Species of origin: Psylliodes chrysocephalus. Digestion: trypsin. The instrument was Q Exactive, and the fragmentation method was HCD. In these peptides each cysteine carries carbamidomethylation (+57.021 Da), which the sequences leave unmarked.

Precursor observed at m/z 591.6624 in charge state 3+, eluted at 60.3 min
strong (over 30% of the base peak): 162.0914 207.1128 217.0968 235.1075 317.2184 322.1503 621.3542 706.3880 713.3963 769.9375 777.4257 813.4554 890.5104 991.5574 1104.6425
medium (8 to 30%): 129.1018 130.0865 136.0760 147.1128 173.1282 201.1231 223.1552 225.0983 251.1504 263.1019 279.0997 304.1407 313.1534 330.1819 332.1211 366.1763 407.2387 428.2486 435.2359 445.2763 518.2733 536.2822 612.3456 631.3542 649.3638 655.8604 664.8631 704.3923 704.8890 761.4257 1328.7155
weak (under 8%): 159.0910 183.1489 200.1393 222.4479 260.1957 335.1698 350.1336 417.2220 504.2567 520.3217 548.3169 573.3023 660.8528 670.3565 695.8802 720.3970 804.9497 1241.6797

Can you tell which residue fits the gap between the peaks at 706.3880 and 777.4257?
The distance between the peaks is 71.0377, which fits the residue mass of alanine (A), 71.0371.

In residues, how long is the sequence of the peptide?
16 residues in total.

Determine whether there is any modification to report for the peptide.
None to report.

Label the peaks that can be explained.
y1-H2O at 129.1018 | y1-NH3 at 130.0865 | y1 at 147.1128 | int(SL-CO) at 173.1282 | int(SL) at 201.1231 | a2 at 207.1128 | b2-H2O at 217.0968 | int(HL-CO) at 223.1552 | int(SH) at 225.0983 | b2 at 235.1075 | int(HL) at 251.1504 | y2 at 260.1957 | int(PSH-H2O) at 304.1407 | y3 at 317.2184 | int(PSH) at 322.1503 | b3-H2O at 330.1819 | b6²⁺ at 335.1698 | y4-NH3 at 428.2486 | int(LPSH) at 435.2359 | y4 at 445.2763 | int(PSHLT) at 536.2822 | y11-H2O²⁺ at 612.3456 | y11²⁺ at 621.3542 | int(PSHLTL) at 649.3638 | y13-H2O²⁺ at 704.3923 | y13-NH3²⁺ at 704.8890 | y6 at 706.3880 | y13²⁺ at 713.3963 | y14-NH3²⁺ at 761.4257 | y14²⁺ at 769.9375 | y7 at 777.4257 | y15²⁺ at 813.4554 | y8 at 890.5104 | y9 at 991.5574 | y10 at 1104.6425

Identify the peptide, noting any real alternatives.
FSLPSHLTLANFQGLK (prob. 0.99)

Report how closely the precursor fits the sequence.
The theoretical m/z is 591.6613, which gives an error of +1.8 ppm.

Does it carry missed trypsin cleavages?
No missed sites.